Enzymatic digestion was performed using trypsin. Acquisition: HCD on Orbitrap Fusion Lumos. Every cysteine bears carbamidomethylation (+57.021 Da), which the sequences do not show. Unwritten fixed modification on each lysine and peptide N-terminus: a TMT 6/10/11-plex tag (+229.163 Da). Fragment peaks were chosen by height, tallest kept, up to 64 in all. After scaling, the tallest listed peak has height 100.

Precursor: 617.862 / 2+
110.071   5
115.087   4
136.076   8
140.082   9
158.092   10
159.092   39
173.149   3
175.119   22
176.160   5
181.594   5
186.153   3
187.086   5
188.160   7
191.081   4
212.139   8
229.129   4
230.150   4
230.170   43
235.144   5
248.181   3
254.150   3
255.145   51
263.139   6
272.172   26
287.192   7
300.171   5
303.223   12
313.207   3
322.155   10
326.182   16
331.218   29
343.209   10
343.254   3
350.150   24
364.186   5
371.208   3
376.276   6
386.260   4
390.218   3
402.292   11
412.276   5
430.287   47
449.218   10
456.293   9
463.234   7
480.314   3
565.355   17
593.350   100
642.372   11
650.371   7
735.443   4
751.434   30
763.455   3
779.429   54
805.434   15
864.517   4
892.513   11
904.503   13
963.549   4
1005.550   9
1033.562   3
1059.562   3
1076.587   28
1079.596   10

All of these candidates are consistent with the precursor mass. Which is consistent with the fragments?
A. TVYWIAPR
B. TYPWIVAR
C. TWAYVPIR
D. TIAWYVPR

A fits best.

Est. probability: 99%
Fragment assignments: 593.350: b3, 779.429: b4, 255.145: y2-NH3, 430.287: b2, 230.170: whole tag, 159.092: imm W, 751.434: a4, 331.218: b1, 272.172: y2, 350.150: internal-YW, 175.119: y1, 565.355: a3, 326.182: y3-NH3, 805.434: y6, 904.503: y7, 303.223: a1, 402.292: a2, 892.513: b5, 642.372: y5, 449.218: internal-VYW, 343.209: y3, 158.092: y1-NH3, 322.155: internal-YW-CO, 456.293: y4, 136.076: imm Y, 463.234: internal-YWI, 263.139: internal-VY, 412.276: b2-H2O, 235.144: internal-VY-CO, 300.171: internal-WI, 864.517: a5, 963.549: b6, 371.208: internal-WIA